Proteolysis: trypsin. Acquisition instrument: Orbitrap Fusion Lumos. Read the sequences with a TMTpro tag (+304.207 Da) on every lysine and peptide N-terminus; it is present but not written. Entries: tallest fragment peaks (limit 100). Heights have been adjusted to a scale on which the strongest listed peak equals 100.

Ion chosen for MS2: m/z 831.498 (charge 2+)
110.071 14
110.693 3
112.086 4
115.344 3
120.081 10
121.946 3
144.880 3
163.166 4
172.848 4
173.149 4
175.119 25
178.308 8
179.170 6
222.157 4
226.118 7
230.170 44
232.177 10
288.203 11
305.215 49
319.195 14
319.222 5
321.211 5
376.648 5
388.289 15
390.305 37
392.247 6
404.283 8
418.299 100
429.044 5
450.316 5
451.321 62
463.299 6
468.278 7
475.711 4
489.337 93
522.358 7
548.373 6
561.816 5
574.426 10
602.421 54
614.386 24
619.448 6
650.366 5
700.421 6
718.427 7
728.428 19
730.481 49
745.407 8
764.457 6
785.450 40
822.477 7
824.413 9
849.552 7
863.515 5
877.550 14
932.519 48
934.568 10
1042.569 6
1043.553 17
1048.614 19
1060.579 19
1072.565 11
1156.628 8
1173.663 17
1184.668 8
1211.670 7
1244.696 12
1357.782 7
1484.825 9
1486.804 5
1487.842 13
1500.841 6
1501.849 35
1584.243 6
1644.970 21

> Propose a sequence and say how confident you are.
LAIQFGNYK
Chance of being right: 99%
Not ruled out: none found

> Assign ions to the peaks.
Imm-F = 120.081, cleaved tag = 305.215, a1 = 390.305, b1 = 418.299, y1 = 451.321, b2 = 489.337, a3 = 574.426, b3 = 602.421, y2 = 614.386, y3 = 728.428, b4 = 730.481, y4 = 785.450, a5 = 849.552, b5 = 877.550, y5 = 932.519, b6 = 934.568, y6-NH3 = 1043.553, b7 = 1048.614, y6 = 1060.579, y7-NH3 = 1156.628, y7 = 1173.663, b8 = 1211.670, y8 = 1244.696

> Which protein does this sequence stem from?
Biglycan (Bgn, P28653), residues 360 to 368.

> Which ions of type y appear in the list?
y1, y2, y3, y4, y5, y6, y7 and y8.

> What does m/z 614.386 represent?
The ion y2 accounts for m/z 614.386: the last 2 residues (YK), charge 1+.